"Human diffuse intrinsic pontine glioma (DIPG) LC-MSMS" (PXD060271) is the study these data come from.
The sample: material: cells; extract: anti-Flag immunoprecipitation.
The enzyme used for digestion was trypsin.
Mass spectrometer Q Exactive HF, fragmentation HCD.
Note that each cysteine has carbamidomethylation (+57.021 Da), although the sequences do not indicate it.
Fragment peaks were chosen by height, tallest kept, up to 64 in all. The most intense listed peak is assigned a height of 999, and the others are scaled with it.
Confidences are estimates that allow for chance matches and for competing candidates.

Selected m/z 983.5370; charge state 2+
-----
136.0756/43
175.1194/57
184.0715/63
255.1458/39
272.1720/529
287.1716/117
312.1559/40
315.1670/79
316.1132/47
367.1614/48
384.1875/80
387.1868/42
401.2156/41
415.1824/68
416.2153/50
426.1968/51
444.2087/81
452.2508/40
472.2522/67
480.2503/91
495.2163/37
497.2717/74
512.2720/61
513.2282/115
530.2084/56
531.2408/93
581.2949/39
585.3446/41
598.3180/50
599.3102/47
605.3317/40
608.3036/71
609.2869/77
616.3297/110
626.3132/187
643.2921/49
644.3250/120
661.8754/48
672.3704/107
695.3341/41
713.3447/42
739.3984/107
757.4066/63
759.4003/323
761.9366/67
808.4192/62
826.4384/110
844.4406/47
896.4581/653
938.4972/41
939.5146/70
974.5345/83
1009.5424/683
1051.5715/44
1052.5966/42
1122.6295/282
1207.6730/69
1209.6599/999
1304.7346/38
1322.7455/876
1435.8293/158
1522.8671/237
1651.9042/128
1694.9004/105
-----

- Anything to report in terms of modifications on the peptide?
  No reportable modification.

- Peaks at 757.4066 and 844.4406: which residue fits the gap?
  The gap comes to 87.0340. The residue that fits is serine (S), residue mass 87.0320.

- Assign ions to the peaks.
  175.1194,y1+
272.1720,y2+
401.2156,y3+
472.2522,y4+
672.3704,y6+
759.4003,y7+
896.4581,y8+
1009.5424,y9+
1122.6295,y10+
1209.6599,y11+
605.3317,y11++
1322.7455,y12+
661.8754,y12++
1435.8293,y13+
1522.8671,y14+
761.9366,y14++
1651.9042,y15+
315.1670,b4+
444.2087,b5+
531.2408,b6+
644.3250,b7+
757.4066,b8+
844.4406,b9+
1207.6730,b12+
1694.9004,b17+
255.1458,y2-NH3+
384.1875,y3-NH3+
1304.7346,y12-H2O+
184.0715,b3-H2O+
426.1968,b5-H2O+
513.2282,b6-H2O+
626.3132,b7-H2O+
739.3984,b8-H2O+
939.5146,b10-H2O+
1052.5966,b11-H2O+
287.1716,a4+
416.2153,a5+
616.3297,a7+
974.5345,prec-H2O++
387.1868,internal-SGLE

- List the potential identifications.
  1. GSGLESIISIIHSSLAEPR (0.99)

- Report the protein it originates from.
  Fatty acid synthase (FASN, P49327), residues 2487 to 2505.

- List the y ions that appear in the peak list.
  y1, y2, y3, y4, y6, y7, y8, y9, y10, y11, y12, y13, y14 and y15.

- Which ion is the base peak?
  The ion observed at m/z 1209.6599 is y11+. It represents the last 11 residues (SIIHSSLAEPR), charge 1+.

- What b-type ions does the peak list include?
  b4, b5, b6, b7, b8, b9, b12 and b17.